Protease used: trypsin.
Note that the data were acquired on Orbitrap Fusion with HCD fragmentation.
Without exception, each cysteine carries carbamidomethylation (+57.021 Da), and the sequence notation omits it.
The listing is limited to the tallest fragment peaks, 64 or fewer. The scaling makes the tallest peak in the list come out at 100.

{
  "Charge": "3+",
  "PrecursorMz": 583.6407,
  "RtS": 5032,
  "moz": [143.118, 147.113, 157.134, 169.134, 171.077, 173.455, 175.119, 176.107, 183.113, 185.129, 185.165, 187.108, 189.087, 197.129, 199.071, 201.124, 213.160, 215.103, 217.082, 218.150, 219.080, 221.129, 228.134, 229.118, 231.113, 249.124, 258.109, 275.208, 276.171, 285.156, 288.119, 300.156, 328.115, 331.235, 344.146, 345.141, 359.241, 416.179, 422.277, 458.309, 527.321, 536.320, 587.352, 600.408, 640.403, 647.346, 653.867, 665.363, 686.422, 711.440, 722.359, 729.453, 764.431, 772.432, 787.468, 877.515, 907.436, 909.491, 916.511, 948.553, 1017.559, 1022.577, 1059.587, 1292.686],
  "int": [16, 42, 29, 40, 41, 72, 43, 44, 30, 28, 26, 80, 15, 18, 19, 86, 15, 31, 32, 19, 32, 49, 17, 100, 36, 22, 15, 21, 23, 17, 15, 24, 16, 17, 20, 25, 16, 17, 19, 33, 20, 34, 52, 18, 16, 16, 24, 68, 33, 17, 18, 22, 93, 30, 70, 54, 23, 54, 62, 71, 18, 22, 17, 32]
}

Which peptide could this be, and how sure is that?
- IDVESEQALVENFKK: 99%

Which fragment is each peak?
147.113,y1
201.124,a2
229.118,b2
275.208,y2
344.146,DVE internal
345.141,SEQ internal
416.179,SEQA internal
422.277,y3
536.320,y4
647.346,y5-H2O
665.363,y5
764.431,y6
877.515,y7
948.553,y8
1059.587,y9-NH3
1292.686,y11

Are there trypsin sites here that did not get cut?
Total missed: 1 (after K14).

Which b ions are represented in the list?
b2.

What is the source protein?
ATP synthase epsilon chain (atpC, D5RBZ0), residues 90 to 104.